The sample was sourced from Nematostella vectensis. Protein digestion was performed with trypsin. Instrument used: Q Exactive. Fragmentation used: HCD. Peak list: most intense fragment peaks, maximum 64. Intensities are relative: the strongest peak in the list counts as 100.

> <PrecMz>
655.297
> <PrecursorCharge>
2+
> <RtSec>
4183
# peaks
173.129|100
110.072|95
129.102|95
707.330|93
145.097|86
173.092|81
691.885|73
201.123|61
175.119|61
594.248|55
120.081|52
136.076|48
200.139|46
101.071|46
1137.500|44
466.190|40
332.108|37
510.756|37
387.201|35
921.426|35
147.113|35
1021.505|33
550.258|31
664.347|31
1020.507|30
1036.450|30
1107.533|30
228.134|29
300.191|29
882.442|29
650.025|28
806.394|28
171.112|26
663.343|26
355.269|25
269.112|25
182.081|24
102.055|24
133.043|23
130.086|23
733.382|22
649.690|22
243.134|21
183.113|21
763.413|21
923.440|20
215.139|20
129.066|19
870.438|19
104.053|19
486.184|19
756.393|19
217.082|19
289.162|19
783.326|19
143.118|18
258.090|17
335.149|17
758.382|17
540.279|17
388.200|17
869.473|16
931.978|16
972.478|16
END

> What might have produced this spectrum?
TATDDVLQMC(cam)R [firm]

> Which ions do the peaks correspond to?
mz,ion
101.071,imm(Q)
104.053,imm(M)
133.043,imm(C(cam))
145.097,a(2)
173.092,b(2)
175.119,y(1)
332.108,TDD internal
335.149,y(2)
466.190,y(3)
486.184,b(5)-H2O
594.248,y(4)
707.330,y(5)
806.394,y(6)
921.426,y(7)
1036.450,y(8)
1137.500,y(9)

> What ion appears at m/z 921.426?
The annotation at m/z 921.426 is y(7), which stands for the last 7 residues (DVLQMCR), charge 1+.

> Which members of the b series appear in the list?
b2.